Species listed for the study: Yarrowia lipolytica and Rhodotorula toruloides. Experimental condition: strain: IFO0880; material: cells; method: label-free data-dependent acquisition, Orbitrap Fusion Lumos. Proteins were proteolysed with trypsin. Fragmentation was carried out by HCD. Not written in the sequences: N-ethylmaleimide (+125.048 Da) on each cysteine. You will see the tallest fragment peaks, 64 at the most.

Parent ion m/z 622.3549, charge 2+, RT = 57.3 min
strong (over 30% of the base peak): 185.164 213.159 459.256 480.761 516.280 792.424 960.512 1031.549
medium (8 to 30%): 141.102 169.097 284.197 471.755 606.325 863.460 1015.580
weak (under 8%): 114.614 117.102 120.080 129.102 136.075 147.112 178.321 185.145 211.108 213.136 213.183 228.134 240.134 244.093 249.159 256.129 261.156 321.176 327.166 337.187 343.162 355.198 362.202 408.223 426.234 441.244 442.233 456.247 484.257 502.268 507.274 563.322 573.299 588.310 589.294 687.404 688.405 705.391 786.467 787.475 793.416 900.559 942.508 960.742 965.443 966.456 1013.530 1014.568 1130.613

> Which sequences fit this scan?
IVAPASVFPTNK
How sure: secure

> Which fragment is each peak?
960.512,y9+
480.761,y9++
1031.549,y10+
213.159,b2+
185.164,a2+
516.280,y10++
459.256,y4+
792.424,y7+
863.460,y8+
606.325,y5+
284.197,b3+
169.097,int(AP)
141.102,int(AP-CO)
471.755,y9-H2O++
705.391,y6+
1130.613,y11+
507.274,y10-H2O++
240.134,int(APA)
261.156,y2+
502.268,int(PASVF)
147.112,y1+
355.198,int(PASV)
256.129,int(PAS)
129.102,y1-H2O+
441.244,y4-H2O+
442.233,y4-NH3+
362.202,y3+
942.508,y9-H2O+
589.294,y5-NH3+
120.080,imm F
588.310,y5-H2O+
327.166,int(APAS)

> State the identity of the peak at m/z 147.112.
m/z 147.112 is labelled y1+, which refers to the last residue (K), charge 1+.